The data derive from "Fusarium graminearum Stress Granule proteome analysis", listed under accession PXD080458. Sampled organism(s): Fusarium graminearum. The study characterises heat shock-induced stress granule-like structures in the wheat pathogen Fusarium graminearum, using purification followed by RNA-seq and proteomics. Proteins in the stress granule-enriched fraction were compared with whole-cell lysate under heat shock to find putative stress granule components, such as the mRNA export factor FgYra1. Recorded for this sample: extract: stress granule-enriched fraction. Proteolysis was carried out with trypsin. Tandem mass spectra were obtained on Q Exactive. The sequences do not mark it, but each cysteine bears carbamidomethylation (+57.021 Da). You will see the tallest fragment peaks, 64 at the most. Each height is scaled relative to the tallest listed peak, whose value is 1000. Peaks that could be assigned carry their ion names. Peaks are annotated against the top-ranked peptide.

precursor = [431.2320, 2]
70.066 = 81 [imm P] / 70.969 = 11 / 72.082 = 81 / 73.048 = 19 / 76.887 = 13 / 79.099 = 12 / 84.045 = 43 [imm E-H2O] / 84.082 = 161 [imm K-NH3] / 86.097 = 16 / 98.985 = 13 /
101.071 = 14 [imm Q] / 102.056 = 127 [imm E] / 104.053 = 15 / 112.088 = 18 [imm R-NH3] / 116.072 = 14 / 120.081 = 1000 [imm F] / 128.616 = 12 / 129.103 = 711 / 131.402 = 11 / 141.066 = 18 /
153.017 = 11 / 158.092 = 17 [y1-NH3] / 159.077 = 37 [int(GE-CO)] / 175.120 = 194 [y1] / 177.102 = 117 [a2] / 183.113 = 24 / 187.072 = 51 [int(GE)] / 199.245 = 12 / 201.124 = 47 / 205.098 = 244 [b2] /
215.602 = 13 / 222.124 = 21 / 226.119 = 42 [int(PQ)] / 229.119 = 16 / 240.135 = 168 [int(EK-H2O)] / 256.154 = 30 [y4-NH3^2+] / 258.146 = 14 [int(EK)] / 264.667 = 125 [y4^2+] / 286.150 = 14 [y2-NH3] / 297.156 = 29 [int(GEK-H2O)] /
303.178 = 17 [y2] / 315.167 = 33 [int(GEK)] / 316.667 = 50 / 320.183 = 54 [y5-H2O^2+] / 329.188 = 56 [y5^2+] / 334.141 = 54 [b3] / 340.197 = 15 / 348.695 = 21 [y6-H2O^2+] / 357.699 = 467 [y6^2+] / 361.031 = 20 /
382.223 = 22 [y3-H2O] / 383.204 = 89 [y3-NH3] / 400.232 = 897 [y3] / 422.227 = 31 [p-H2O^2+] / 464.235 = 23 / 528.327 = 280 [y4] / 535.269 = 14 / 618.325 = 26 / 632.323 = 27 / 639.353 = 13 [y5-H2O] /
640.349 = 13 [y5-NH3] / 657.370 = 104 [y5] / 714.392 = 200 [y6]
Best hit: FGEKPQR
Assignment confidence: secure
Chemical formula: C38H60N12O11; Monoisotopic mass: 860.4505 Da; Precursor mass error: -1.2 ppm; Intensity explained: 79%; Bond coverage: 6 of 6; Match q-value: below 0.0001; From protein: NADP-dependent oxidoreductase domain-containing protein (FUG_LOCUS416613, A0A4U9FBU3); Residues: 294-300; Organism: Gibberella zeae